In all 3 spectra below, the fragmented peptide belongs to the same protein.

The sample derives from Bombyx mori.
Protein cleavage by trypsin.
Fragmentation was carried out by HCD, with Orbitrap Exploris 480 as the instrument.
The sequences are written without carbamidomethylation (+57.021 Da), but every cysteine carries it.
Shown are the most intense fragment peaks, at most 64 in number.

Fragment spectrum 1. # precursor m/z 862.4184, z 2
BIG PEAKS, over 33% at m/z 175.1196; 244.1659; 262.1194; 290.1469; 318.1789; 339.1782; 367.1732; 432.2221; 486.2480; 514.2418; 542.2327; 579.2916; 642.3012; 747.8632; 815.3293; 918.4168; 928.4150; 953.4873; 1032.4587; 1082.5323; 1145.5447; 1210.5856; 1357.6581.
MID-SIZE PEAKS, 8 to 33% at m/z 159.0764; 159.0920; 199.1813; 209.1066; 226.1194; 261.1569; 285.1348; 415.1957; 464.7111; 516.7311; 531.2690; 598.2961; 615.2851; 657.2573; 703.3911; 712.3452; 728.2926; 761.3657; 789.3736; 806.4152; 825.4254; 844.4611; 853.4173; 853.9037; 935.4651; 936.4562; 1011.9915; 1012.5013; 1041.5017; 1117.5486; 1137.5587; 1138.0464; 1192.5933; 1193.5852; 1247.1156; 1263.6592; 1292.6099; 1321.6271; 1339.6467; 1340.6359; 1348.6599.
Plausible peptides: {"TGAHFQFENLFNGNK": "99%"}
Identified fragments: b4 367.1732; a4 339.1782; y4 432.2221; b5 514.2418; y11 1357.6581; b10 1145.5447; b6 642.3012; b9 1032.4587; y10 1210.5856; int(FN) 262.1194; y5 579.2916; y3 318.1789; y9 1082.5323; a5 486.2480; b8 918.4168; y12^2 747.8632; b7 789.3736; y2 261.1569; y8 935.4651; b11 1292.6099; y7 806.4152; p-NH3^2 853.9037; int(HF) 285.1348; y11-NH3 1340.6359; b9^2 516.7311; y11-H2O 1339.6467; y10-H2O 1192.5933; y4-NH3 415.1957; b2 159.0764; a10 1117.5486; p-H2O^2 853.4173

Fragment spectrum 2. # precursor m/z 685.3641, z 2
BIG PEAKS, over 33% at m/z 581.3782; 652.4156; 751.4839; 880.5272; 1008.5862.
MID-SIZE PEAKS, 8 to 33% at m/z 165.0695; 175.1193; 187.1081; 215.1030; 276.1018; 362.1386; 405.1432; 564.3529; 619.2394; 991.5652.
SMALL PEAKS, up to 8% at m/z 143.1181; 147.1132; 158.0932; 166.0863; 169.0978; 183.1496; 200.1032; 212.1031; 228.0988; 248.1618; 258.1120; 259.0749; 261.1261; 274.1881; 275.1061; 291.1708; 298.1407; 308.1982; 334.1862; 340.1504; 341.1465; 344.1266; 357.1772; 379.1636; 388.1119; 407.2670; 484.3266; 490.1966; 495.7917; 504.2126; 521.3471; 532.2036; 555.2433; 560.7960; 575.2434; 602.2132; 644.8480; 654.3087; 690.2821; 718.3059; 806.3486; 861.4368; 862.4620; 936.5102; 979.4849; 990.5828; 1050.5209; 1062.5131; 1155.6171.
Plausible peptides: {"DVM(ox)QEVAPPIVR": "99%"}
Identified fragments: y5 581.3782; y6 652.4156; y7 751.4839; y8 880.5272; y9 1008.5862; int(M(ox)Q) 276.1018; b3 362.1386; y1 175.1193; b2 215.1030; a2 187.1081; b5 619.2394; int(M(ox)QE) 405.1432; y5-NH3 564.3529; y9-NH3 991.5652; int(VM(ox)QE) 504.2126; b4 490.1966; y4 484.3266; b3-CH4SO 298.1407; y2 274.1881; b5-CH4SO 555.2433; y9-H2O 990.5828; int(QEV) 357.1772; b3-H2O 344.1266; b5-NH3 602.2132; y9-H2O^2 495.7917; b6 718.3059; int(PPIV) 407.2670; y1-NH3 158.0932; int(PPI) 308.1982; int(AP) 169.0978; b6-CH4SO 654.3087; y10 1155.6171

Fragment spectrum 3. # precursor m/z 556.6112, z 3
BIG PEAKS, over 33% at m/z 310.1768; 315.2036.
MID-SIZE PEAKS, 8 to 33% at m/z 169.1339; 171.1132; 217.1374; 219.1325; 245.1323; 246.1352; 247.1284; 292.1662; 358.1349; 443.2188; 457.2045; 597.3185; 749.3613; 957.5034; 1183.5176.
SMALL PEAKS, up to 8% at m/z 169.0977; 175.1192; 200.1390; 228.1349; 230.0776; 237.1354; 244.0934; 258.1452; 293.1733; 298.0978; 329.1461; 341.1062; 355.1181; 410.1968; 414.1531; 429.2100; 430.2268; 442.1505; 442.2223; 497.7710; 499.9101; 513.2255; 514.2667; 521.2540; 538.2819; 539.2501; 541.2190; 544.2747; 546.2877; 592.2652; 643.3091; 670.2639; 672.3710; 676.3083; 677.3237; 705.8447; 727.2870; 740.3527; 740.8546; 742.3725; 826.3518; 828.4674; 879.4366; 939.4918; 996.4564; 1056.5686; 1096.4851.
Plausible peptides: {"GLSGCHVEGVKNDPAK": "99%"}
Identified fragments: y3 315.2036; y14^2 749.3613; b2 171.1132; y9 957.5034; y11^2 597.3185; int(SGCH) 442.1505; y10 1056.5686; y8 828.4674; y6 672.3710; y5 544.2747; y13^2 705.8447; b3 258.1452; y14^3 499.9101; y2-H2O 200.1390; y14-NH3^2 740.8546; y14-H2O^2 740.3527; y4 430.2268; int(GCH) 355.1181; b10 996.4564; y9-H2O 939.4918

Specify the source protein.
Juvenile hormone binding protein (an0128, Q402D8).

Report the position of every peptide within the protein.
GLSGCHVEGVKNDPAK (82-97), TGAHFQFENLFNGNK (171-185), DVMQEVAPPIVR (201-212).

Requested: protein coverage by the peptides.
The coverage comes to 43 of 237 residues, or 18%.